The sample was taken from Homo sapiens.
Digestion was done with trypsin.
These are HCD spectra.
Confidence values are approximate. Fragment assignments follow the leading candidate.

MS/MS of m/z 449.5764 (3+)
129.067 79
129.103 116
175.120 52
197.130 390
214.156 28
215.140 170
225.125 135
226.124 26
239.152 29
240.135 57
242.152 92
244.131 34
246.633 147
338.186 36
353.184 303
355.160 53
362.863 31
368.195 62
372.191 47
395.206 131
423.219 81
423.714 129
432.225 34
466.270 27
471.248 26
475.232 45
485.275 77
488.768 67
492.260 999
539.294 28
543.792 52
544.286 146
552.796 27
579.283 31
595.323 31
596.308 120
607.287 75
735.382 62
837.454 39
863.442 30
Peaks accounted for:
- y1+, 175.12
- IQ-CO internal, 214.16
- a2+, 215.14
- b2-H2O+, 225.13
- IQ internal, 242.15
- KD internal, 244.13
- y4++, 246.63
- y2+, 338.19
- b3-H2O+, 353.18
- y6++, 368.20
- QKD internal, 372.19
- y3+, 395.21
- y7-H2O++, 423.22
- y7-NH3++, 423.71
- y7++, 432.23
- b4-H2O+, 466.27
- y4-NH3+, 475.23
- LQKD internal, 485.28
- y8++, 488.77
- y4+, 492.26
- y9-H2O++, 543.79
- y9-NH3++, 544.29
- y9++, 552.80
- y5+, 607.29
- y6+, 735.38
- b7-H2O+, 837.45
- y7+, 863.44
Best hit: EIQLQKDPGYR
Confidence: near certain
Mods: none
Bonds covered: 9 of 10
Source protein: Cyclin-dependent kinase 18 (CDK18, Q07002)
Protein's organism: Homo sapiens
Observed mass: 1345.707 Da
Residues whose order the peaks leave open: E1-I2